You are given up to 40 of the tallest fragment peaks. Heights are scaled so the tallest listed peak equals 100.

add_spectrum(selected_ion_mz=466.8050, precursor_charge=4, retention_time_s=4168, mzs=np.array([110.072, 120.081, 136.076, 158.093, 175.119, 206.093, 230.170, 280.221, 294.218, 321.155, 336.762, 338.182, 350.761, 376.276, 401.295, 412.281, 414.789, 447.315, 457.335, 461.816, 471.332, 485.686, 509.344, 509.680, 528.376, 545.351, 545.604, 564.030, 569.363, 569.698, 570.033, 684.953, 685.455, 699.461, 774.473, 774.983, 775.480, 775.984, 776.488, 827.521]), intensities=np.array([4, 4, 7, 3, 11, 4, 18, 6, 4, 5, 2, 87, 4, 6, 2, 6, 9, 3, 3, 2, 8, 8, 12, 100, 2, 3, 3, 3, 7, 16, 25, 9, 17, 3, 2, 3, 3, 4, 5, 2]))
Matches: {"[+229.1629]-K[+229.1629]LQLIK[+229.1629]DYR": "very high"}
Mods: a TMT 6/10/11-plex tag on the N-terminus, a TMT 6/10/11-plex tag on K1 and a TMT 6/10/11-plex tag on K6
Elemental formula: C78[13C]12H153N18[15N]3O20
Bonds covered: 6 of 8
From protein: 14-3-3 protein theta (Ywhaq, P68254)
Residues the ladder does not order: I5-D7
Identified fragments:
ion	m/z
y1	175.119
y2	338.182
b1++	294.218
b2++	350.761
b3++	414.789
b4++	471.332
b7+++	509.680
b8+++	564.030
y1-NH3	158.093
y2-NH3	321.155
LIK[+229.1629]D internal	699.461
Y immonium	136.076
whole tag	230.170

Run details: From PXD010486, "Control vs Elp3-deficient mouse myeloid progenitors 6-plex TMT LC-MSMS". Organism(s): Mus musculus. Digestion of the proteins employed trypsin. Spectra were acquired on Q Exactive.